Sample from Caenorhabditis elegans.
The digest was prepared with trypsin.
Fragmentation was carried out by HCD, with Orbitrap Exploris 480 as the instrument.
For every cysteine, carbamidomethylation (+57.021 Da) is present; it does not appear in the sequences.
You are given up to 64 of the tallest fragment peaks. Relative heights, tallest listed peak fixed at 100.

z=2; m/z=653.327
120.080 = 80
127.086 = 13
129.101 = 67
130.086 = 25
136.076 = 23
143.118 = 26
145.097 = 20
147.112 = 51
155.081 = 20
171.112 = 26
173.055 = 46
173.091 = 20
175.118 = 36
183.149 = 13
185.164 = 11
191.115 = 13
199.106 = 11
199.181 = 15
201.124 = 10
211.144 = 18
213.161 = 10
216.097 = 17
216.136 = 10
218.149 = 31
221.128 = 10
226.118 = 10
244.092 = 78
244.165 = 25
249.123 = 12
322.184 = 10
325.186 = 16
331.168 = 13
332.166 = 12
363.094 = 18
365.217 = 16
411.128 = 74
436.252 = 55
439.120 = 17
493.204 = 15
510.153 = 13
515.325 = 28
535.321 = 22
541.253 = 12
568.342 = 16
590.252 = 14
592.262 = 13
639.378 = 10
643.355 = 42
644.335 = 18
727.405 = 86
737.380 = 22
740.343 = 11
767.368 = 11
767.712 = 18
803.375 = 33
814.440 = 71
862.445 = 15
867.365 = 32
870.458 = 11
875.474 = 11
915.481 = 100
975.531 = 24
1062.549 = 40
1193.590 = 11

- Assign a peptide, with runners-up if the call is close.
  1. DGAFTSPDLLNR, 0.99

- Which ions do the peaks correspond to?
  imm F 120.080, b2 173.055, y1 175.118, a3 216.097, b3 244.092, y4 515.325, y6 727.405, y7 814.440, y8 915.481, y9 1062.549

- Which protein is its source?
  Piwi domain-containing protein (vsra-1, A0ACB0XJX6), residues 484 to 495.

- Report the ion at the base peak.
  mz=915.481; ion=y8; description=the last 8 residues (TSPDLLNR), charge 1+

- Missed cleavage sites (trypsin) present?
  No.

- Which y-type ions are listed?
  y1, y4, y6, y7, y8 and y9.